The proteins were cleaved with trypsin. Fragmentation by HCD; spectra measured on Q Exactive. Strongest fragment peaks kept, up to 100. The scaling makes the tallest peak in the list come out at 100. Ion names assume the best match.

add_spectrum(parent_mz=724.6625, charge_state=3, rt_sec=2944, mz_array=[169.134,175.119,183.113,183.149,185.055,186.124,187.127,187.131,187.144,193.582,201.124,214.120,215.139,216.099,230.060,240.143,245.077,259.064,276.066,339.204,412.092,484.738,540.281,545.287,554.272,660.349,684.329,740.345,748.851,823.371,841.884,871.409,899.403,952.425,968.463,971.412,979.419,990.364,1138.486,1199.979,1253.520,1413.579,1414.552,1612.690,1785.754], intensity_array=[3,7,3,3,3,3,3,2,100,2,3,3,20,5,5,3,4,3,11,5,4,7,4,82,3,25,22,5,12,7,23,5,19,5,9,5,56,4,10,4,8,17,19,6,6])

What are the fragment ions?
y1 +R: 175.12
y4 +PC[Carbamidomethyl]L: 545.29
y7 +PND: 871.41
y8 +P: 968.46
y8^2: 484.74
y12^2: 684.33
y13^2 +E: 748.85
y14^2 +W: 841.88
y15^2 +D: 899.40
y16^2 +C[Carbamidomethyl]: 979.42
b2 +TI: 215.14
a2: 187.14
int(C[Carbamidomethyl]D): 276.07

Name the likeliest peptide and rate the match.
TIC[Carbamidomethyl]DWEGGREPPNDPC[Carbamidomethyl]LR
Assignment confidence: 99%
Close rivals: none

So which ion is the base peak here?
m/z 187.144: a2, the first 2 residues (TI), charge 1+, minus CO.